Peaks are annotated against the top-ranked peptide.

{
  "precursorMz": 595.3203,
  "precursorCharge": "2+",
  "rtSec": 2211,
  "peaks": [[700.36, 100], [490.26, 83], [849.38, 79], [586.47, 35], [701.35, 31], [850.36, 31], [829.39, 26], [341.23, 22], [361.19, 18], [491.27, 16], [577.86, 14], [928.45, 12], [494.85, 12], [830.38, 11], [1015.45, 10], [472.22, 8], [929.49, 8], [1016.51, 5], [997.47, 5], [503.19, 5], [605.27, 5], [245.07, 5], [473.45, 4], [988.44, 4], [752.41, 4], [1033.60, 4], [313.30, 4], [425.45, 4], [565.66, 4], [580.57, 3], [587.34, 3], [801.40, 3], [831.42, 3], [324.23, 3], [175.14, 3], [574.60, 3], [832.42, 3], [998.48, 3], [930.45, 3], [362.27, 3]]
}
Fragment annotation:
175.14,y1
361.19,y3
490.26,y4
605.27,y5
752.41,y6
849.38,y7
503.19,y8(2+)
341.23,b3
700.36,b6
829.39,b7
928.45,b8
1015.45,b9
245.07,y2-17
472.22,y4-18
988.44,y8-17
324.23,b3-17
997.47,b9-18
313.30,a3
801.40,a7
586.47,precursor-18(2+)
362.27,y3 13C
491.27,y4 13C
701.35,b6 13C
830.38,b7 13C
850.36,y7 13C
929.49,b8 13C
1016.51,b9 13C
Putative peptide: ALRPFDQ(deam)VSR (prob. 0.99)
PTMs: deamidation on Q7
Theoretical neutral mass: 1188.6251 Da
Precursor mass error: +0.8 ppm
Share of listed intensity explained: 90%
Bonds covered: 8 of 9
Order not fixed by the main ion series: A1-L2

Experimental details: The sample was digested using trypsin. Acquisition details: instrument LTQ Orbitrap Velos, fragmentation CID. Fragment masses are of low resolution, good to about 0.5 m/z.